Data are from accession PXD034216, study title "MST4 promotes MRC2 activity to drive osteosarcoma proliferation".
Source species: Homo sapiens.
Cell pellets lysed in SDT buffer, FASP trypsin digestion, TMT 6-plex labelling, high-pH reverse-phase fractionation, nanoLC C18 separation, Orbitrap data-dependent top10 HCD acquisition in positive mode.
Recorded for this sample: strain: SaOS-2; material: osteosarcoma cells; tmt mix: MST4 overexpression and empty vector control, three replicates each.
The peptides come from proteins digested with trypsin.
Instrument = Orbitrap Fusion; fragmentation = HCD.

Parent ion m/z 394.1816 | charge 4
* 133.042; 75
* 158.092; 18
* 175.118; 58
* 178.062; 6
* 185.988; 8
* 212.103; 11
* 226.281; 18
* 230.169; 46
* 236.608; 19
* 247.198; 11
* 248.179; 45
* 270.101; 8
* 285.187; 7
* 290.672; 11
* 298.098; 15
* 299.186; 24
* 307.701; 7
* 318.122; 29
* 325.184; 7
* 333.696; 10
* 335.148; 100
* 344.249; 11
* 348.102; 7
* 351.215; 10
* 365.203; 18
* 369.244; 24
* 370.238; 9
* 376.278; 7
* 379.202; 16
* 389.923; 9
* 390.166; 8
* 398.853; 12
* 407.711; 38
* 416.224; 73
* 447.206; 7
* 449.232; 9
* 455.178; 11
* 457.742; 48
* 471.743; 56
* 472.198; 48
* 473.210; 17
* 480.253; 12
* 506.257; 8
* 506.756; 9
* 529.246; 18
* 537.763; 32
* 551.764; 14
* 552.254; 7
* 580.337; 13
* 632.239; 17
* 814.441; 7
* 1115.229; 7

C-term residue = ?
Arginine, R.

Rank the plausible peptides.
(+229.16)-RPNC(+57.02)GQC(+57.02)HC(+57.02)R - firm

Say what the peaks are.
133.042 immonium C(cam), 158.092 y1-NH3+, 175.118 y1+, 230.169 tag ion, 236.608 y3++, 290.672 b3-NH3++, 299.186 b3++, 318.122 y2-NH3+, 335.148 y2+, 379.202 b4++, 389.923 prec-NH3++++, 407.711 b5++, 455.178 y3-NH3+, 471.743 b6++, 580.337 b3-NH3+, 632.239 y4+

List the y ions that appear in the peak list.
y1, y2, y3 and y4.

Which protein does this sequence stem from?
Endonuclease 8-like 3 (NEIL3, Q8TAT5), residues 251 to 260.